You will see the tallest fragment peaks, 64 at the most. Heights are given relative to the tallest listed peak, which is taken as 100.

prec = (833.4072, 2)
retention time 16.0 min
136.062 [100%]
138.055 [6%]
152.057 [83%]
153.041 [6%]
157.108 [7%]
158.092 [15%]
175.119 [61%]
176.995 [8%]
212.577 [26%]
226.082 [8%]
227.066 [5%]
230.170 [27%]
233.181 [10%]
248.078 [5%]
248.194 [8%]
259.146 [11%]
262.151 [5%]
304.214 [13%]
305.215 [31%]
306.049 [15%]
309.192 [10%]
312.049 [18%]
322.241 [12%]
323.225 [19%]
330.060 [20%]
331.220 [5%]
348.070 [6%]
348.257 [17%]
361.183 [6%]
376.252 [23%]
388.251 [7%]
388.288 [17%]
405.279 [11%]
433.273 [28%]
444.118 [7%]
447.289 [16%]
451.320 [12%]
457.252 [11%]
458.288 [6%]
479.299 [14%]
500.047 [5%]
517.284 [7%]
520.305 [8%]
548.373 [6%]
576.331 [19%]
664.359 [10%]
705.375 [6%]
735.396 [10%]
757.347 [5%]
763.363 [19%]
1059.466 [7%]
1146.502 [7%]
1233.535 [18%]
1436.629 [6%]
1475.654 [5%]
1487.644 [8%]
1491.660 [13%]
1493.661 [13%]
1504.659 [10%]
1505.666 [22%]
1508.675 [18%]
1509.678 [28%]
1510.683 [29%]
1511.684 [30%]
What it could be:
* [TMTpro]-QSSGASSSSFSSSR: 99%
Mods: a TMTpro tag on the N-terminus
Formula: C60[13C]7H109N19[15N]2O28
Mass error: +4.3 ppm
Explained intensity: 22%
Bonds covered: 8 of 13
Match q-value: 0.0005
Organism: Mus musculus
Neutral mass: 1664.800 Da
Order not fixed by the main ion series: S8-S12
Marked peaks: y1 175.119; y2 262.151; y7 757.347; y11 1059.466; y12 1146.502; y13 1233.535; b1 433.273; b2 520.305; b4 664.359; b5 735.396; y1-H2O 157.108; y1-NH3 158.092; a1 405.279; whole tag 305.215

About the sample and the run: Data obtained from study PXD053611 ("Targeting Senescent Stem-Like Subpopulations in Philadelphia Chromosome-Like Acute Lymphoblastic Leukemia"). The sample under study is from Mus musculus. Digestion was done with trypsin. Instrument and fragmentation method: Q Exactive HF, HCD.